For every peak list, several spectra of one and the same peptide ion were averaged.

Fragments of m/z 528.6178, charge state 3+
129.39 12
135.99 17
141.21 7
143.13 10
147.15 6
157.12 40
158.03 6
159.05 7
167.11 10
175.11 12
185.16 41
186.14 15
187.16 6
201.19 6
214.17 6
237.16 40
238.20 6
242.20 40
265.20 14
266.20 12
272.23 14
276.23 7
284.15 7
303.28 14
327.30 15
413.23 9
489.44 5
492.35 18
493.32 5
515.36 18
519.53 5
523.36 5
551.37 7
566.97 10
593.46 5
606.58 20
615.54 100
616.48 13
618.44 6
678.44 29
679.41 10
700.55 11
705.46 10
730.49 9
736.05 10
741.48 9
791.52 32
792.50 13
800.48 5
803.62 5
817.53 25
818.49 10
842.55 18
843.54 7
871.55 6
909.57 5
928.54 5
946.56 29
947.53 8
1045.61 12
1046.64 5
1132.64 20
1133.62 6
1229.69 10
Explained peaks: 147.15: y1+ +K; 303.28: y2+ +R; 515.36: y4+ +PD; 730.49: y6+ +NT; 817.53: y7+ +S; 946.56: y8+ +E; 1045.61: y9+ +V; 523.36: y9++; 1132.64: y10+ +S; 566.97: y10++; 1229.69: y11+ +P; 615.54: y11++; 700.55: y13++ +GL; 736.05: y14++ +A; 185.16: b2+ +LA; 242.20: b3+ +G; 800.48: y7-NH3+; 928.54: y8-H2O+; 606.58: y11-H2O++; 167.11: b2-H2O+; 157.12: a2+; 214.17: a3+; 327.30: a4+; 818.49: y7+ isotope; 947.53: y8+ isotope; 1046.64: y9+ isotope; 1133.62: y10+ isotope
Plausible peptides: {"LAGLPSVESNTPDRK": 0.99}
PTMs: none; Formula: C67H114N20O24; Monoisotopic mass: 1582.8315 Da; Cleavages seen: 12 of 14; Residues the ladder does not order: N10-T11, P12-D13

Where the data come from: The sample derives from Zea mays. Tandem mass spectra were obtained by HCD. Fragments were measured at unit resolution, so match them within 0.5 m/z.